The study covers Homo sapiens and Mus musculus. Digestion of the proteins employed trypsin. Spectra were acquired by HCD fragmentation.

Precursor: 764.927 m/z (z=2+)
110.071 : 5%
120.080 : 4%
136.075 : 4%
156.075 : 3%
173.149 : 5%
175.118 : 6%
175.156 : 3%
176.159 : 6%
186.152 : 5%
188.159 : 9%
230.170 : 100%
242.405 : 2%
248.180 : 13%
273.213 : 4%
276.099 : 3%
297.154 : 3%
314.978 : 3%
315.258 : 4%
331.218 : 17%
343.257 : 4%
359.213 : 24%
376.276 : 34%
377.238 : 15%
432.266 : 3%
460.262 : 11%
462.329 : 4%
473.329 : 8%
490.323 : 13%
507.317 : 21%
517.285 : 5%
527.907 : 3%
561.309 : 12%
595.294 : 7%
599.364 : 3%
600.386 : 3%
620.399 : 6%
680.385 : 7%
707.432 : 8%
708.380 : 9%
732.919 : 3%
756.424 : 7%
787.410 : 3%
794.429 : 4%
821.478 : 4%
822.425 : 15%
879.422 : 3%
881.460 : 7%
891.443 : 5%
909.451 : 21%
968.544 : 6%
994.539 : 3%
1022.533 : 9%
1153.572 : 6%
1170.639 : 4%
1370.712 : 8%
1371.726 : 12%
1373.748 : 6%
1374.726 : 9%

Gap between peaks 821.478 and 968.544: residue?
The match is phenylalanine (F): gap 147.066, residue mass 147.068.

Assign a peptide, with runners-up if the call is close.
(+229.16)-ETTFNSIMK(+229.16) 0.99

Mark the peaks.
y1 +K(+229.16)	376.276
y2 +M	507.317
y3 +I	620.399
y4 +S	707.432
y5 +N	821.478
y6 +F	968.544
y8 +TT	1170.639
b1 +(+229.16)-E	359.213
b2 +T	460.262
b3 +T	561.309
b4 +F	708.380
b5 +N	822.425
b6 +S	909.451
b7 +I	1022.533
b8 +M	1153.572
b6-H2O	891.443
a1	331.218
a2	432.266
a4	680.385
a5	794.429
a6	881.460
a7	994.539
imm(F)	120.080
intact tag	230.170

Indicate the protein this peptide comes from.
Actin, cytoplasmic 2 (ACTG1, P63261, Homo sapiens), residues 276 to 284 (not unique: other genes encoding it, 9).

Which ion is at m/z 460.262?
Ion b2 is the peak at m/z 460.262: the first 2 residues (ET), charge 1+.

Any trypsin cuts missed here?
Missed cleavages: none.

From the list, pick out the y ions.
y1, y2, y3, y4, y5, y6 and y8.